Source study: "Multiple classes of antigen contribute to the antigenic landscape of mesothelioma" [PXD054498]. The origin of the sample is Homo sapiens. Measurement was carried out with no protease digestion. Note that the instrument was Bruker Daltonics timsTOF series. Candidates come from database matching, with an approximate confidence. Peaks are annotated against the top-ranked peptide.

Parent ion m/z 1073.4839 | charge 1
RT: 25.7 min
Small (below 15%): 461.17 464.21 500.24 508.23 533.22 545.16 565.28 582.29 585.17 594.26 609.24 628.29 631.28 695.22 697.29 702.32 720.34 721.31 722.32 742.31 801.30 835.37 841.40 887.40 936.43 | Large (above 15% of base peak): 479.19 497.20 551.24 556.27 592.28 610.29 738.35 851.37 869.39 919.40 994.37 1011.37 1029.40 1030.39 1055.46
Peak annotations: 869.39 = b8 | 738.35 = b7 | 1055.46 = prec-18 | 592.28 = b6-18 | 610.29 = b6 | 851.37 = b8-18 | 497.20 = b5 | 919.40 = y8-17 | 479.19 = b5-18 | 582.29 = a6 | 835.37 = y7 | 721.31 = y6 | 841.40 = a8 | 720.34 = b7-18 | 722.32 = y6 M+1 | 936.43 = y8
Peptide: HTNGSIQMW
Estimated probability: 99%
Competing matches: none in contention
Calculated monoisotopic mass: 1072.4760 Da | Backbone bonds with an ion: 7 of 8 | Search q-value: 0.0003 | Source protein: BTB/POZ domain-containing protein KCTD3 (KCTD3, Q9Y597)